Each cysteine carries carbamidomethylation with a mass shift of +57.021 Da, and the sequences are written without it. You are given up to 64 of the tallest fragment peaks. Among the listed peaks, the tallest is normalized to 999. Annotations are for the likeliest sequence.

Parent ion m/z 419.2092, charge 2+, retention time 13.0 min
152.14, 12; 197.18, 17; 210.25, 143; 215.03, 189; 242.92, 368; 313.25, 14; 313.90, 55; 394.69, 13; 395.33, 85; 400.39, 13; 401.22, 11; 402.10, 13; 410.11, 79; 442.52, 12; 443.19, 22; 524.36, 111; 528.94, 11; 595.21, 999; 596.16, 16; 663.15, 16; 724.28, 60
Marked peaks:
m/z 395.33: y3+ +GYR
m/z 524.36: y4+ +E
m/z 595.21: y5+ +A
m/z 724.28: y6+ +E
m/z 242.92: b2+ +LE
m/z 313.90: b3+ +A
m/z 443.19: b4+ +E
m/z 215.03: a2+
m/z 410.11: precursor-H2O++
m/z 596.16: y5+ 13C
Candidate: LEAEGYR
Est. probability: 0.99
Elemental formula: C36H56N10O13
Monoisotopic mass: 836.4028 Da
Mass error: +1.2 ppm
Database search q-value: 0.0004
Protein match: Iron-regulated ABC transporter ATPase subunit SufC (C8U37_1126, A0A2T5IIU6)
Protein's organism: Trichococcus patagoniensis
Measured neutral mass: 836.404 Da
Order not shown by the fragments: G5-R7

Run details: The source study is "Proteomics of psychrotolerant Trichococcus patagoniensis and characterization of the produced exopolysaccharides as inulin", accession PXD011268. The sample originates from Trichococcus patagoniensis. The sample: strain: DSM 18806T; material: cells; treatment: growth at 30 °C; extract: French press lysate, in-gel tryptic digest; fraction: gel slice c. Digestion was done with trypsin. Measured on LTQ Orbitrap (CID). Fragments were measured at unit resolution, so match them within 0.5 m/z.